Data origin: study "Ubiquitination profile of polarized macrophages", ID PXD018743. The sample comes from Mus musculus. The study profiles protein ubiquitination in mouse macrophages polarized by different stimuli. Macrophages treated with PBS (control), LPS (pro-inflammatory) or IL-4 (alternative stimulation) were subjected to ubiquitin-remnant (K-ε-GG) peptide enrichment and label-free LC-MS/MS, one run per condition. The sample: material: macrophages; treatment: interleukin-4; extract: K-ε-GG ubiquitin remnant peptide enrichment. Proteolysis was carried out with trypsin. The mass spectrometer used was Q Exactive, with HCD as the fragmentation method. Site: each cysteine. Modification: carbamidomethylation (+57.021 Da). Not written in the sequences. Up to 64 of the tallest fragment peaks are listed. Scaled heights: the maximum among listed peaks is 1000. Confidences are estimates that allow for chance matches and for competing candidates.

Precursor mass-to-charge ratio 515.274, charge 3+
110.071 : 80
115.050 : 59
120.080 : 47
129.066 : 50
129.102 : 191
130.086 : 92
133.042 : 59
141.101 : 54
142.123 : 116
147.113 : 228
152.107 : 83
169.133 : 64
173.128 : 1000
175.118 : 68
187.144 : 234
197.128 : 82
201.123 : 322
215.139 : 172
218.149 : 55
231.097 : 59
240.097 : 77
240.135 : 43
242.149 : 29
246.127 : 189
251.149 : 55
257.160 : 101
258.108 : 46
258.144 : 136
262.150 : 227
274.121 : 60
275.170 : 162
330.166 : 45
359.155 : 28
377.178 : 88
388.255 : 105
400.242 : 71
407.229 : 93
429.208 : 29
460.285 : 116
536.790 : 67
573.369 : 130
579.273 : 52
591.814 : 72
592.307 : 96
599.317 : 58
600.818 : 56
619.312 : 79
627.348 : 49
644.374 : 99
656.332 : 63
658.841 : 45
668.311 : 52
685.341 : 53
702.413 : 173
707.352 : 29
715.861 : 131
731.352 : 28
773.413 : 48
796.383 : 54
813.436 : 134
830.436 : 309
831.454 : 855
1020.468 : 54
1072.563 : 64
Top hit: LTEQK(gg)GEQQIQK (99%)
PTMs: a diglycine remnant of ubiquitin on K5 | Molecular formula: C64H110N20O24 | Theoretical neutral mass: 1542.8002 Da | Backbone bonds with an ion: 10 of 11 | Neutral mass: 1542.800 Da | Order taken from the database: none
Marked peaks: 129.10: y1-H2O | 130.09: y1-NH3 | 147.11: y1 | 187.14: a2 | 197.13: b2-H2O | 215.14: b2 | 257.16: y2-H2O | 258.14: y2-NH3 | 275.17: y2 | 359.16: internal TEQ | 388.26: y3 | 429.21: internal K(gg)GE | 536.79: y8++ | 591.81: y9-H2O++ | 592.31: y9-NH3++ | 600.82: y9++ | 627.35: y5-NH3 | 644.37: y5 | 656.33: y10-H2O++ | 707.35: y11-NH3++ | 715.86: y11++ | 773.41: y6 | 830.44: y7 | 1072.56: y8